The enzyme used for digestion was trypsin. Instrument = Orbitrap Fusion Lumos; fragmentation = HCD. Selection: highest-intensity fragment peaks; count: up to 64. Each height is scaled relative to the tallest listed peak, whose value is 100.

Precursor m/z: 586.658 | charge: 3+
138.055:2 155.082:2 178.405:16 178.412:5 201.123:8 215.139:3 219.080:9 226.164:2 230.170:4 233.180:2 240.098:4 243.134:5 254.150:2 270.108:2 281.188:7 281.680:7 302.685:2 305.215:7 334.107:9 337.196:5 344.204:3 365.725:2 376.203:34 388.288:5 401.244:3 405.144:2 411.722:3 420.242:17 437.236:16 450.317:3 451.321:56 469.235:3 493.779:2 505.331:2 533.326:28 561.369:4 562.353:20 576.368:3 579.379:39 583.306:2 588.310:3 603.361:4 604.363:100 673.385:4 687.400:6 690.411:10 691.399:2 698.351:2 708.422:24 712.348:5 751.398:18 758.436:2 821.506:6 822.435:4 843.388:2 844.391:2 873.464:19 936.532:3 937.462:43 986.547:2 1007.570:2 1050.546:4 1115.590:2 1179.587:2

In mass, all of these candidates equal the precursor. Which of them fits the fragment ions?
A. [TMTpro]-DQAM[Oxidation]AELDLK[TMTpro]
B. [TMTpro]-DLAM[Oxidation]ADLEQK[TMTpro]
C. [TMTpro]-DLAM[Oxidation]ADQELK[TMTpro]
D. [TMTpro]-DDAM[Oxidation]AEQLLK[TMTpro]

Chosen: B ([TMTpro]-DLAM[Oxidation]ADLEQK[TMTpro]).

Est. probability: 0.99
Peak assignments: 604.36 = b3; 451.32 = y1; 937.46 = b6; 579.38 = y2; 533.33 = b2; 708.42 = y3; 562.35 = y2-17; 873.46 = b6-64; 751.40 = b4; 420.24 = b1; 690.41 = y3-18; 334.11 = int. M[Oxidation]AD; 219.08 = int. AM[Oxidation]; 281.68 = y2-17^2; 305.22 = tag ion; 821.51 = y4; 687.40 = b4-64; 243.13 = int. LE; 561.37 = y2-18; 822.44 = b5; 1050.55 = b7; 576.37 = a3; 936.53 = y5; 215.14 = int. LE-28; 758.44 = b5-64; 1179.59 = b8; 505.33 = a2; 691.40 = y3-17; 986.55 = b7-64; 1115.59 = b8-64; 226.16 = y1^2; 1007.57 = y6; 405.14 = int. AM[Oxidation]AD